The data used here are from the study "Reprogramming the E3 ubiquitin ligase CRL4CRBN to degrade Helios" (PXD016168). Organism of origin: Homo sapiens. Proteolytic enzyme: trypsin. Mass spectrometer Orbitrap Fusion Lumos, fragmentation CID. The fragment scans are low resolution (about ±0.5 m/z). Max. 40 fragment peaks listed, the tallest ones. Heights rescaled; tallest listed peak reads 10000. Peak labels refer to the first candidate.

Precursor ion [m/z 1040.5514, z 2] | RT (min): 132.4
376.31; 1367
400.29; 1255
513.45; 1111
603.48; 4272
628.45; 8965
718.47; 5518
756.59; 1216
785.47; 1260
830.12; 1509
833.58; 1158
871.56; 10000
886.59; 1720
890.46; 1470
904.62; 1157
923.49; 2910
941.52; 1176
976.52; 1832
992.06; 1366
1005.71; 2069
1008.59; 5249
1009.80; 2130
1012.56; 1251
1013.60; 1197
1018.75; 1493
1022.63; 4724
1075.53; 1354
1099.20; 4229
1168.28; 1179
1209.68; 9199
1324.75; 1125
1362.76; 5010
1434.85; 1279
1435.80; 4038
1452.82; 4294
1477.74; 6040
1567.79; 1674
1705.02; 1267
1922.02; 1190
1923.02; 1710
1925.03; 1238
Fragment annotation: 376.31: y(1) +K(+229.16), 603.48: y(3) +IN, 718.47: y(4) +D, 833.58: y(5) +D, 904.62: y(6) +A, 1005.71: y(7) +T, 1209.68: y(9) +GF, 1324.75: y(10) +N(+0.98), 1452.82: y(11) +Q, 1567.79: y(12) +D, 400.29: b(2) +(+229.16)-GL, 513.45: b(3) +L, 628.45: b(4) +D, 756.59: b(5) +Q, 871.56: b(6) +N(+0.98), 1075.53: b(8) +GF, 1362.76: b(11) +TAD, 1477.74: b(12) +D, 1705.02: b(14) +IN, 886.59: y(6)-H2O, 1434.85: y(11)-H2O
Proposed peptide: (+229.16)-GLLDQN(+0.98)GFTADDINK(+229.16) (confident, 99%)
Molecular formula: C85[13C]8H148N20[15N]2O31; Theoretical neutral mass: 2079.0890 Da; Precursor mass error: -0.4 ppm; Explained intensity: 63%; From protein: Heat shock 70 kDa protein 14 (HSPA14, Q0VDF9); Taxon: Homo sapiens; Order taken from the database: G1-L2, G7-F8, I13-N14